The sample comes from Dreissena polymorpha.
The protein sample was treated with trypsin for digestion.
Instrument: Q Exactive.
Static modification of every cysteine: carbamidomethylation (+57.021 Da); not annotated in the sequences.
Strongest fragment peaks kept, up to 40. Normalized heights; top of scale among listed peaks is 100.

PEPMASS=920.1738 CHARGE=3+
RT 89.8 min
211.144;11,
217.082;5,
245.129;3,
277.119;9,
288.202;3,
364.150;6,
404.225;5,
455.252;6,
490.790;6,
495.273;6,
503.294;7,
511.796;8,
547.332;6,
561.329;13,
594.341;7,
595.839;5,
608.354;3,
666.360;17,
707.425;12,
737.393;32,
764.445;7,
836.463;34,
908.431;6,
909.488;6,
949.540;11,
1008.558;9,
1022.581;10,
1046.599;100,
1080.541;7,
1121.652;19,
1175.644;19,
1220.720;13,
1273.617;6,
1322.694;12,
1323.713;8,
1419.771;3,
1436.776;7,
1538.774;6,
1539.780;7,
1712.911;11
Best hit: VPFIHIGPFLVSEFEPIVAYVQTR
Conf.: 0.99
Modified residues: none
Molecular formula: C134H200N30O33
Calculated mass: 2757.4894 Da
Mass error: +3.7 ppm
Matched intensity: 79%
Bonds covered: 14 of 23
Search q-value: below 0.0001
Source protein: Metaxin-2 (DPMN_078901, A0A9D3YS41)
Protein positions: 70-93
Organism: Dreissena polymorpha
Neutral mass: 2757.500 Da
Stretches of unproven order: V1-H5, P8-F9, S12-F14, Q22-R24
Annotated peaks: PI internal (211.144), SE internal (217.082), PF internal (245.129), EF internal (277.119), SEF internal (364.150), y3 (404.225), PFIH internal (495.273), y4 (503.294), b10 2+ (561.329), b5 (594.341), PFIHI internal (608.354), y5 (666.360), b6 (707.425), y6 (737.393), b7 (764.445), y7 (836.463), y8 (949.540), b9 (1008.558), y9 (1046.599), b10 (1121.652), y10 (1175.644), b11 (1220.720), y13 (1538.774), y13 13C (1539.780), b15 (1712.911)